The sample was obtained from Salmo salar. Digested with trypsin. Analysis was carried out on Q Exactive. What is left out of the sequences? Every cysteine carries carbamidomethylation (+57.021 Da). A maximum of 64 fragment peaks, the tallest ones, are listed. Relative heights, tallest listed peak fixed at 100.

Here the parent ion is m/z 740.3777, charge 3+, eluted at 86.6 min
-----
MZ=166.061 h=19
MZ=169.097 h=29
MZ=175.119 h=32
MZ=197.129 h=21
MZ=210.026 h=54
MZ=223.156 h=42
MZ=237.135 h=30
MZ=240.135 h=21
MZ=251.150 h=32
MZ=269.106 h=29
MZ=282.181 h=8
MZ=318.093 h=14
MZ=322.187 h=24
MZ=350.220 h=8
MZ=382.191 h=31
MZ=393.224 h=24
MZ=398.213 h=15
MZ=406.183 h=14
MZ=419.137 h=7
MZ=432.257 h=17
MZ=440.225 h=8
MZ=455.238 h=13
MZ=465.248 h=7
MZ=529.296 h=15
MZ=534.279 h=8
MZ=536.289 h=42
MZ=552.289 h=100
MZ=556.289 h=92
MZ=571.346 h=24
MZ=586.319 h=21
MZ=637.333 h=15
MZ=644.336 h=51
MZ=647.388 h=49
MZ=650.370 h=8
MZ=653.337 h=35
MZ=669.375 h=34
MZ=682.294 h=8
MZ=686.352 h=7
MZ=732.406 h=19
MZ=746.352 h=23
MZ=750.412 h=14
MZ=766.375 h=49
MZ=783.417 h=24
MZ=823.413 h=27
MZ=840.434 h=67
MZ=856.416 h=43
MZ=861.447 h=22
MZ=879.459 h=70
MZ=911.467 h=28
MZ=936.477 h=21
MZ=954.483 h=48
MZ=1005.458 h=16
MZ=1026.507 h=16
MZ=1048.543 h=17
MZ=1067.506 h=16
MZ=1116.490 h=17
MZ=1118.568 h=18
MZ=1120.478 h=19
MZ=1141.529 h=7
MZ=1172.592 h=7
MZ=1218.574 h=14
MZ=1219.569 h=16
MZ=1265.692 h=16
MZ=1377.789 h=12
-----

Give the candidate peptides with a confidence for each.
{"LAHTVDELPAAFGMLTPGHNK": 0.99}

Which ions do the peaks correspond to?
int PAA at 240.135 | int LPA at 282.181 | b3+ at 322.187 | y3+ at 398.213 | int PGHN at 406.183 | b8++ at 440.225 | y4+ at 455.238 | y5+ at 552.289 | b6+ at 637.333 | y6+ at 653.337 | b7+ at 766.375 | b8-H2O+ at 861.447 | b8+ at 879.459 | b18++ at 911.467 | y9-H2O+ at 936.477 | y9+ at 954.483 | b11+ at 1118.568 | y11+ at 1172.592